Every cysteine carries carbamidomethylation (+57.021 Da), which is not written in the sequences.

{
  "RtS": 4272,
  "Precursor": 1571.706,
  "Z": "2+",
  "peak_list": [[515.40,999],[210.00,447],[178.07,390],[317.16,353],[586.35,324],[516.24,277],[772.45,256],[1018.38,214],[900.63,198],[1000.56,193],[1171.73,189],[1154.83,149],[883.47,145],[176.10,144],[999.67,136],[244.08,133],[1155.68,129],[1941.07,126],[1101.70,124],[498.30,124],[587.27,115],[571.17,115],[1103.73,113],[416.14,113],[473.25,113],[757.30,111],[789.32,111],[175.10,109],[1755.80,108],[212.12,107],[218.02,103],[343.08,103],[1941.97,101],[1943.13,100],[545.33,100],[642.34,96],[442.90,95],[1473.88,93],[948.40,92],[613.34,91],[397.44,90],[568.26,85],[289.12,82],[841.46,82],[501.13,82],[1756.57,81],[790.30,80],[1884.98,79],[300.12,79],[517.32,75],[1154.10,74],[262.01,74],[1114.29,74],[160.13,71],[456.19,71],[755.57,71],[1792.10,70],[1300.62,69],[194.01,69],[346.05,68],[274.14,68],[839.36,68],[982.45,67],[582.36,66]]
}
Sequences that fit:
- CGVLDDETQLAGGAGPEGEDATVQWAPQDR | 90%
Modified residues: only the fixed ones
Intensity explained: 57%
Bonds covered: 14 of 29
Precursor neutral mass: 3141.397 Da
Ions assigned: 175.10 -> y1, 218.02 -> b2, 289.12 -> a3, 300.12 -> b3-NH3, 317.16 -> b3, 498.30 -> y4-NH3, 515.40 -> y4, 516.24 -> y4 M+1, 545.33 -> b5, 586.35 -> y5, 587.27 -> y5 M+1, 642.34 -> b6-H2O, 755.57 -> y6-NH3, 772.45 -> y6, 789.32 -> b7, 883.47 -> y7-NH3, 900.63 -> y7, 982.45 -> y8-NH3, 999.67 -> y8, 1000.56 -> b9-H2O, 1018.38 -> b9, 1103.73 -> a10, 1154.83 -> y10-NH3, 1155.68 -> y10-NH3 M+1, 1171.73 -> y10, 1755.80 -> y16, 1941.07 -> y19, 1941.97 -> y19 M+1

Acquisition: For digestion, trypsin was used. Fragmentation mode: HCD. Low-resolution MS/MS; allow 0.5 m/z on fragment masses.